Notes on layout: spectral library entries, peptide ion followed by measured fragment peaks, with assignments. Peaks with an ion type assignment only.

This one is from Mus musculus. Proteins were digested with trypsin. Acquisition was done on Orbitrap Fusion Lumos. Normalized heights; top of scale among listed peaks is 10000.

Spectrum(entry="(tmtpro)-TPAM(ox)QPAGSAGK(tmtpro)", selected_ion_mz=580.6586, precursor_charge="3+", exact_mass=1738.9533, ions=[(226.1184, 1512, "internal PAG"), (305.2140, 6393, "intact tag"), (316.1313, 841, "internal PAM(ox)"), (406.2613, 7004, "b1"), (451.3196, 6403, "y1"), (508.3403, 5032, "y2"), (546.3561, 1204, "a3"), (574.3511, 10000, "b3"), (721.3851, 1949, "b4"), (723.4312, 1618, "y5"), (794.4684, 1200, "y6"), (849.4439, 1724, "b5")])
Match probability: 0.99

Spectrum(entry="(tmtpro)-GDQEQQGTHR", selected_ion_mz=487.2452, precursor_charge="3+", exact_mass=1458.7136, ions=[(110.0709, 4126, "Imm-H"), (112.0865, 669, "Imm-R-NH3"), (158.0921, 1313, "y1-NH3"), (175.1186, 7627, "y1"), (295.1517, 961, "y2-NH3"), (305.2137, 1110, "intact tag"), (312.1775, 2021, "y2"), (355.1726, 899, "y6-NH3++"), (362.2350, 1506, "b1"), (413.2243, 996, "y3"), (470.2464, 7148, "y4"), (477.2621, 10000, "b2"), (577.3257, 1517, "a3"), (581.2767, 1683, "y5-NH3"), (588.2950, 663, "b3-NH3"), (598.3042, 5903, "y5"), (605.3208, 6616, "b3"), (706.3682, 1327, "a4"), (709.3370, 2023, "y6-NH3"), (726.3624, 2316, "y6"), (734.3637, 2979, "b4")])
Match probability: 0.99

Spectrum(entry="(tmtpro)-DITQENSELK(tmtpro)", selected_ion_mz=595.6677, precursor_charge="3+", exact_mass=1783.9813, ions=[(305.2142, 4338, "intact tag"), (420.2411, 3687, "b1"), (451.3198, 10000, "y1"), (505.3296, 737, "a2"), (533.3251, 2898, "b2"), (564.4037, 4257, "y2"), (616.3619, 1528, "b3-H2O"), (634.3730, 1752, "b3"), (675.4370, 515, "y3-H2O"), (693.4461, 573, "y3"), (762.4321, 1149, "b4"), (780.4773, 493, "y4"), (891.4737, 635, "b5")])
Match probability: 0.99

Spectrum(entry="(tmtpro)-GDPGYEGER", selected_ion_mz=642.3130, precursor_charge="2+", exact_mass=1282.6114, ions=[(112.0867, 123, "Imm-R-NH3"), (136.0755, 403, "Imm-Y"), (155.0813, 379, "internal PG"), (158.0921, 306, "y1-NH3"), (175.1187, 2152, "y1"), (293.1127, 119, "internal YE"), (305.2141, 241, "intact tag"), (318.1445, 293, "y5-H2O++"), (344.1562, 189, "y3-NH3"), (350.1346, 123, "internal GYE"), (362.2353, 298, "b1"), (447.1869, 435, "internal PGYE"), (473.1981, 111, "y4-NH3"), (477.2622, 1835, "b2"), (504.2087, 131, "internal PGYEG"), (631.3361, 517, "b4"), (633.2504, 251, "internal PGYEGE"), (766.4036, 144, "a5"), (789.3514, 286, "y7-H2O"), (790.3351, 609, "y7-NH3"), (794.3984, 171, "b5"), (807.3616, 10000, "y7"), (1283.6191, 1013, "precursor")])
Match probability: 0.98

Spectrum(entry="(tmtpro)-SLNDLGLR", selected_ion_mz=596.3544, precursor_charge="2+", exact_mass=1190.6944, ions=[(158.0921, 786, "y1-NH3"), (175.1187, 3910, "y1"), (271.1761, 697, "y2-NH3"), (305.2143, 1544, "intact tag"), (328.1977, 874, "y3-NH3"), (343.1609, 540, "internal LND"), (345.2242, 493, "y3"), (392.2461, 877, "b1"), (441.2820, 783, "y4-NH3"), (458.3083, 10000, "y4"), (505.3306, 599, "b2"), (556.3093, 277, "y5-NH3"), (573.3351, 461, "y5"), (619.3732, 685, "b3"), (670.3517, 303, "y6-NH3"), (687.3793, 294, "y6"), (734.3999, 3872, "b4"), (800.4631, 404, "y7"), (819.4878, 329, "a5"), (847.4842, 524, "b5"), (904.5052, 1606, "b6"), (1191.6996, 4090, "precursor")])
Match probability: 0.99